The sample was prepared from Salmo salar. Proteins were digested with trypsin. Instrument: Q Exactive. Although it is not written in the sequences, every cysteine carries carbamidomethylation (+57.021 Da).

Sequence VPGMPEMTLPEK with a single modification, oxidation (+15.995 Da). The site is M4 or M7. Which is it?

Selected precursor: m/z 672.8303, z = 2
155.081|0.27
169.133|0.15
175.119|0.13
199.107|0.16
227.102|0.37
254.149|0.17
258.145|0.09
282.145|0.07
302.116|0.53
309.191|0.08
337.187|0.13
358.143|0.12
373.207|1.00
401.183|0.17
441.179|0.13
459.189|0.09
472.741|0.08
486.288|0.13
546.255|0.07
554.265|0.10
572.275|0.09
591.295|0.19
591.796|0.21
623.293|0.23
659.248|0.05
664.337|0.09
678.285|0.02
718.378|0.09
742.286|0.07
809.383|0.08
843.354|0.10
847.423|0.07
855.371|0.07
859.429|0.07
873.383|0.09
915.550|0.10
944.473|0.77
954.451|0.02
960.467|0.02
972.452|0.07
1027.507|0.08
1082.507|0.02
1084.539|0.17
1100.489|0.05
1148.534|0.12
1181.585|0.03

M4, not M7, is consistent with b4 at 401.183, y6 at 718.378 and y8 at 944.473. The modification sits at M4, so the peptide is VPGM[Oxidation]PEMTLPEK.

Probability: 0.99
Ions assigned: 155.081: internal PG, 169.133: a2, 199.107: internal PE-CO, 227.102: internal PE, 254.149: b3, 258.145: y2-H2O, 302.116: internal PGM[Oxidation], 337.187: b4-CH4SO, 358.143: internal PEM, 373.207: y3, 401.183: b4, 459.189: internal PEMT, 472.741: y8 2+, 486.288: y4, 546.255: y9 2+, 572.275: internal PEMTL, 591.295: y11-CH4SO 2+, 591.796: y11-CH4SO 2+ 13C, 623.293: y11 2+, 659.248: internal PGM[Oxidation]PEM, 718.378: y6, 847.423: y7, 944.473: y8, 954.451: b9-H2O, 972.452: b9, 1027.507: y9-CH4SO, 1148.534: y10, 1181.585: y11-CH4SO